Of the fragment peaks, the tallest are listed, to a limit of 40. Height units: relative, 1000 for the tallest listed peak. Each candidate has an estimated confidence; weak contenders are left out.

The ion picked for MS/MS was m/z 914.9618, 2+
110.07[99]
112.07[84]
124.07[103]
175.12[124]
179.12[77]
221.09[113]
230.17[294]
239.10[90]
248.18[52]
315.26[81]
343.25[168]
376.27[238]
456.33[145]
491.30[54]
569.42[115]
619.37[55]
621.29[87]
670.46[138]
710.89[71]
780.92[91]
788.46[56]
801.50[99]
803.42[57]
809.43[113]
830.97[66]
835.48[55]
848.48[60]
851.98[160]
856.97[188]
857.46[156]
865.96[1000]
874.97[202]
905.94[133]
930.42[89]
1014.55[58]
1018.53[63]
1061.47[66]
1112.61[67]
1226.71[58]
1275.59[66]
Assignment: (tmt)-LILTMPET(ph)MSVER (90%); alternatively (tmt)-LILTMPETMS(ph)VER (5%)
Too few site-determining ions to place the modification firmly.
Mods: a TMT 6/10/11-plex tag on the N-terminus and phosphorylation on T8 | Intensity explained: 51% | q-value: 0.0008 | Protein: Cysteine synthase (cysK, Q97GY0) | Residues: 93-105 | Protein's organism: Clostridium acetobutylicum | Residues whose order the peaks leave open: P6-T8, M9-E12
Labelled peaks (top candidate): precursor-H3PO4^2 (865.96), tag ion (230.17), b1 (343.25), b2 (456.33), b4 (670.46), precursor-H2O^2 (905.94), y1 (175.12), b3 (569.42), b5 (801.50), y8-H3PO4 (930.42), y5 (621.29), a1 (315.26), y11-H3PO4 (1275.59), y9-H3PO4 (1061.47)

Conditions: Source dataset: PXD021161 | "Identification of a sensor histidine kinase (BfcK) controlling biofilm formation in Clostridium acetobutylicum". The sample analysed here came from Clostridium acetobutylicum. Experimental condition: medium: P2 fermentation medium. The proteins had been digested by trypsin. The fragmentation method was HCD, and the measurements were made on Q Exactive.